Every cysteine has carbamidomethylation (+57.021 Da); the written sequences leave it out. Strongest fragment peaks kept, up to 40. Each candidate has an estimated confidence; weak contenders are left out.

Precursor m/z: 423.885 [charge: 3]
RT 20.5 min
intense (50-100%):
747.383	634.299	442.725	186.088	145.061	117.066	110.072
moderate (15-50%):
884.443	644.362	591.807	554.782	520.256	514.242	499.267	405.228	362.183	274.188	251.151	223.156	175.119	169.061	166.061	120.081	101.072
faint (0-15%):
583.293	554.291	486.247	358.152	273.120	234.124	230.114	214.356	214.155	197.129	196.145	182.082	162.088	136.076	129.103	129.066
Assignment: SGQIHLNDMVR - 99%
Theoretical neutral mass: 1268.6296 Da | Explained intensity: 77% | Measured neutral mass: 1268.633 Da
Peaks accounted for:
mz,ion
101.072,imm(Q)
110.072,imm(H)
117.066,a2
145.061,b2
175.119,y1
186.088,int(GQ)
223.156,int(IH-CO)
251.151,int(IH)
273.120,b3
274.188,y2
405.228,y3
442.725,y7(2+)
499.267,y8(2+)
520.256,y4
554.291,y9-H2O(2+)
554.782,y9-NH3(2+)
583.293,y10-NH3(2+)
591.807,y10(2+)
634.299,y5
747.383,y6
884.443,y7

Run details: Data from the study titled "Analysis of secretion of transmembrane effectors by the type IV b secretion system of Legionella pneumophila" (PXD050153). The sample comes from Legionella pneumophila. Sucrose gradient membrane fractionation into 12 fractions, optional 8 M urea extraction, SDS-PAGE, in-gel trypsin/chymotrypsin digestion; Easy-nLC 1200 reversed phase 57 or 87 min gradient, Q Exactive HF data-dependent HCD. The peptides result from digestion with trypsin. MS/MS fragmentation: HCD.